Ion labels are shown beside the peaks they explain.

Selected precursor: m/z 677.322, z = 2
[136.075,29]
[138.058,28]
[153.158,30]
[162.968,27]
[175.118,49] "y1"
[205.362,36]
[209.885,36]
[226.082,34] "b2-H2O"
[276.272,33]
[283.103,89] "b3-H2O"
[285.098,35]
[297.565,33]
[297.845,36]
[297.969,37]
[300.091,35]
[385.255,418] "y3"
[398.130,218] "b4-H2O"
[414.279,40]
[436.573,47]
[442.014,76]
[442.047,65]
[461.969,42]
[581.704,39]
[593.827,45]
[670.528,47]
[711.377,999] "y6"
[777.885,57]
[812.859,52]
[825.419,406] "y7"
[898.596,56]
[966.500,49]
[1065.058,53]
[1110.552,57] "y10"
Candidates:
* ENGDLNPNDPLR (prob. 0.90)
Calculated monoisotopic mass: 1352.6321 Da
Explained intensity: 68%
Cleavages seen: 5 of 11
Measured neutral mass: 1352.629 Da
Order not shown by the fragments: E1-N2, G3-L5, P7-D9, P10-L11

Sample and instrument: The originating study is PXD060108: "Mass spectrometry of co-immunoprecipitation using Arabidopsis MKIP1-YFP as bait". Taxon: Arabidopsis thaliana. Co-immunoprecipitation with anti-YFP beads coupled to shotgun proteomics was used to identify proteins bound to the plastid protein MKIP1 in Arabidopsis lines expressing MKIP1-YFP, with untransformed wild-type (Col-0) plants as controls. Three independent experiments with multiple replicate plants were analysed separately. The sample was digested using trypsin. Instrument: Q Exactive. Fragments with a clear isotope pattern were recalculated as singly charged ions.